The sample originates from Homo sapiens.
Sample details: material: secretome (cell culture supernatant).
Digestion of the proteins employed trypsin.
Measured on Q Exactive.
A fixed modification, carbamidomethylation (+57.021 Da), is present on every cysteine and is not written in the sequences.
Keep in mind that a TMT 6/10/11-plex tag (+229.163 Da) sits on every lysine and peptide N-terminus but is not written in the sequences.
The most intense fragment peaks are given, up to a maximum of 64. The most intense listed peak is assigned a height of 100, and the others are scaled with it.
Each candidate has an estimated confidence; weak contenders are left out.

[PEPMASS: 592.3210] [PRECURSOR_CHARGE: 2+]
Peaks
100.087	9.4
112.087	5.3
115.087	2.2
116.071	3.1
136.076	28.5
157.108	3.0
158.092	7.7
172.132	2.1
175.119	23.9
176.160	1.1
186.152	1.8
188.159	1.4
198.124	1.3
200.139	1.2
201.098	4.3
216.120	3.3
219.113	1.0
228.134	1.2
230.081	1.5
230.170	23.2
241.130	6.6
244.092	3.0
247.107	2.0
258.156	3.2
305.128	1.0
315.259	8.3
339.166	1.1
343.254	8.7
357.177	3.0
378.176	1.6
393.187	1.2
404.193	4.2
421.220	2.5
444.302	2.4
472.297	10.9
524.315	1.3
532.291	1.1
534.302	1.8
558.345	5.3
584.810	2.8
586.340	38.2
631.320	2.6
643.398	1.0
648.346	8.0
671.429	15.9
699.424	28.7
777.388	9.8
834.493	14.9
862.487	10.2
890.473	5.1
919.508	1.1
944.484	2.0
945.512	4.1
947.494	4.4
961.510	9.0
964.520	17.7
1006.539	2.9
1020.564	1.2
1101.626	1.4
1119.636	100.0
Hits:
1) IENIYM(+15.99)R (0.98)
Chemical formula: C49[13C]4H87N12[15N]O15S
Calculated mass: 1182.6270 Da
Precursor error: +0.4 ppm
Bonds covered: 6 of 6
Organism: Homo sapiens
Measured neutral mass: 1182.627 Da
Fragment ions: y1 at 175.119; b1 at 343.254; b2 at 472.297; b3 at 586.340; b4 at 699.424; b5 at 862.487; y1-H2O at 157.108; y1-NH3 at 158.092; y2-CH4SO at 258.156; y2-NH3 at 305.128; y3-CH4SO at 421.220; y4-CH4SO at 534.302; y5-CH4SO at 648.346; y6-CH4SO at 777.388; a1 at 315.259; a2 at 444.302; a3 at 558.345; a4 at 671.429; a5 at 834.493; internal ENI-H2O at 339.166; internal ENI at 357.177; immonium R-NH3 at 112.087; immonium Y at 136.076; tag ion at 230.170